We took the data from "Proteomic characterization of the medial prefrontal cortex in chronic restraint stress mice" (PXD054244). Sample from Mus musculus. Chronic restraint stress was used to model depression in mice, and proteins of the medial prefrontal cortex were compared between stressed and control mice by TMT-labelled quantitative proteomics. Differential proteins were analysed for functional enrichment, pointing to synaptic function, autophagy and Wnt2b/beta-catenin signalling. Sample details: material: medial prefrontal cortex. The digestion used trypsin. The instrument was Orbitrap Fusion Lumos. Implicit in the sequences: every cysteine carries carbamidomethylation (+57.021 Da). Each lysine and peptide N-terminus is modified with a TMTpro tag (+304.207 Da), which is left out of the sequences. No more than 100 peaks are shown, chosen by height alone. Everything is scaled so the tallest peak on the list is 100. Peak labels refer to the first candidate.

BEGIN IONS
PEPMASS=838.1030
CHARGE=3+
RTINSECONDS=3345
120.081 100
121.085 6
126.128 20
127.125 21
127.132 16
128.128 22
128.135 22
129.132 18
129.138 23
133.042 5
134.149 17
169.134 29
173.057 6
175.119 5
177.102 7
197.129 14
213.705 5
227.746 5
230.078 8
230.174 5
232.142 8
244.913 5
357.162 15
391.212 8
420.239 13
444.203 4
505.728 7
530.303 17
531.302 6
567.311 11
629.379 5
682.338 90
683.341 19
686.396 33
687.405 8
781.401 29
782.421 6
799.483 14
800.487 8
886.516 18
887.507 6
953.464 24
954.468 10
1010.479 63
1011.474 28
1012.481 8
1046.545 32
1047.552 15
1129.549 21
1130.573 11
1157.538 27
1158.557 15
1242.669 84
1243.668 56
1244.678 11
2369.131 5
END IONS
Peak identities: 120.08 immonium F | 682.34 b3 | 1242.67 y12 | 1010.48 b7 | 1243.67 y12 13C | 686.40 y7 | 1046.55 y10 | 781.40 b4 | 169.13 internal PV-28 | 1011.47 b7 13C | 1157.54 b8 | 953.46 b6 | 129.14 reporter | 128.14 reporter | 128.13 reporter | 127.13 reporter | 1129.55 a8 | 126.13 reporter | 683.34 b3 13C | 886.52 y9 | 129.13 reporter | 530.30 y5 | 134.15 reporter | 127.13 reporter | 357.16 internal PVC | 1047.55 y10 13C | 799.48 y8 | 197.13 internal PV | 420.24 b1 | 567.31 b2 | 1244.68 y12 13C2 | 954.47 b6 13C | 232.14 y2 | 230.08 internal GDG | 1012.48 b7 13C2 | 800.49 y8 13C | 687.41 y7 13C | 121.09 immonium F 13C | 173.06 internal GD | 531.30 y5 13C | 175.12 y1 | 629.38 y6 | 133.04 immonium C(cam)
Putative IDs: {"DFDVGDGFIPVCSLGVAQVGR": "near certain, 99%"}
Modified residues: only the fixed ones; Chemical formula: C105[13C]7H175N27[15N]2O34S; Mass error: +4.7 ppm; Cleavages seen: 16 of 20; Taxon: Mus musculus; Residues whose order the peaks leave open: G5-D6, P10-V11, A17-V19